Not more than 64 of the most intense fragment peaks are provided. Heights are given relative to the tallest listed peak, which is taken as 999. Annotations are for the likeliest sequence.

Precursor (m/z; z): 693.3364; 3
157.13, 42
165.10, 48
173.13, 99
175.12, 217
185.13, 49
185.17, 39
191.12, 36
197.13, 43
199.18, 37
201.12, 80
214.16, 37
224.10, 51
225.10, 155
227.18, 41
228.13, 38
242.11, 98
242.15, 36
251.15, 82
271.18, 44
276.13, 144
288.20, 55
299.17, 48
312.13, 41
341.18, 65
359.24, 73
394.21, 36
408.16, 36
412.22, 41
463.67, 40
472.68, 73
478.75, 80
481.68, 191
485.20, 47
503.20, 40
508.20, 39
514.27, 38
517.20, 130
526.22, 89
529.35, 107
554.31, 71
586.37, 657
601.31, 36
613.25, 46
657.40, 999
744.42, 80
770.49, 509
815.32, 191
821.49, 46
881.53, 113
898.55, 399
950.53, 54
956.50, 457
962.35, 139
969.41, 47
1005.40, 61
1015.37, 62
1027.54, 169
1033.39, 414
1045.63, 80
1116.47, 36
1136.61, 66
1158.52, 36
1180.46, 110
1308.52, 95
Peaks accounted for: 175.12 = y1; 288.20 = y2; 359.24 = y3; 529.35 = y5; 586.37 = y6; 657.40 = y7; 770.49 = y8; 898.55 = y9; 1045.63 = y10; 225.10 = b2; 312.13 = b3; 526.22 = b5; 815.32 = b8; 408.16 = b8 2+; 962.35 = b9; 481.68 = b9 2+; 1033.39 = b10; 517.20 = b10 2+; 1180.46 = b11; 1308.52 = b12; 271.18 = y2-NH3; 881.53 = y9-NH3; 472.68 = b9-H2O 2+; 1015.37 = b10-H2O; 508.20 = b10-H2O 2+; 1116.47 = b11-CH4SO; 1005.40 = a10; 157.13 = internal-IA-CO; 185.13 = internal-IA; 214.16 = internal-QI-CO; 228.13 = internal-GGL; 242.15 = internal-QI; 276.13 = internal-FQ; 299.17 = internal-IAGG
Top candidate: SHSVDSSDM[+15.9949]AFQIAGGLALR 0.99
Modifications: oxidation on M9
Molecular formula: C87H140N26O31S
Precursor mass error: -1.2 ppm
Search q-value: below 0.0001
Protein: Elongation factor G (FRAAL2131, Q0RNV6)
Protein positions: 609-628
Protein's organism: Frankia alni
Residues the ladder does not order: S1-H2, V4-D5, S6-D8, G16-L17

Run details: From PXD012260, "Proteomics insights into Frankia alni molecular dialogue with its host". This one is from Frankia alni ACN14a. Recorded for this sample: strain: ACN14a. The proteins had been digested by trypsin. MS instrument: Q Exactive.